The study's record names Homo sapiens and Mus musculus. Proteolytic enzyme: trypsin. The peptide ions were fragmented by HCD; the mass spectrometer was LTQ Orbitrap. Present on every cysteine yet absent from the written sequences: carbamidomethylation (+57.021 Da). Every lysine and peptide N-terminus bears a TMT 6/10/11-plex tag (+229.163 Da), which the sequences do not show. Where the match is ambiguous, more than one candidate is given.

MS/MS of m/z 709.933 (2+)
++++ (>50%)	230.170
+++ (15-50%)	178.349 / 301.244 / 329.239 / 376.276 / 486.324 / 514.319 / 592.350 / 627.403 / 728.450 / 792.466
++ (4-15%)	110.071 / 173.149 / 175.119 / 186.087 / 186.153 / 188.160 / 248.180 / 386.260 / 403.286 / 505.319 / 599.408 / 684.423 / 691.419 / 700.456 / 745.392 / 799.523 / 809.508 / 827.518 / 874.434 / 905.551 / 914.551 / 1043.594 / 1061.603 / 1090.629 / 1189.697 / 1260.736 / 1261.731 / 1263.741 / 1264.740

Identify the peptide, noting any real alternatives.
VGQITVSEK
Chance of being right: 99%

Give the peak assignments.
intact tag	230.170
b(3)	514.319
y(3)	592.350
b(5)	728.450
y(1)	376.276
y(5)	792.466
a(1)	301.244
b(4)	627.403
a(3)	486.324
b(1)	329.239
y(8)	1090.629
b(2)	386.260
b(6)	827.518
y(4)	691.419
a(4)	599.408
y(2)	505.319
b(7)	914.551
y(6)	905.551
a(6)	799.523
GQ internal	186.087
a(5)	700.456
b(8)	1043.594
b(6)-H2O	809.508

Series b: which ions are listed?
b1, b2, b3, b4, b5, b6, b7 and b8.

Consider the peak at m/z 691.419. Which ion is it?
The peak at m/z 691.419 is assigned to y(4), which represents the last 4 residues (VSEK), charge 1+.

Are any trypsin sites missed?
None.

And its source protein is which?
Unconventional myosin-IXb (Myo9b, Q9QY06, Mus musculus), residues 1447 to 1455.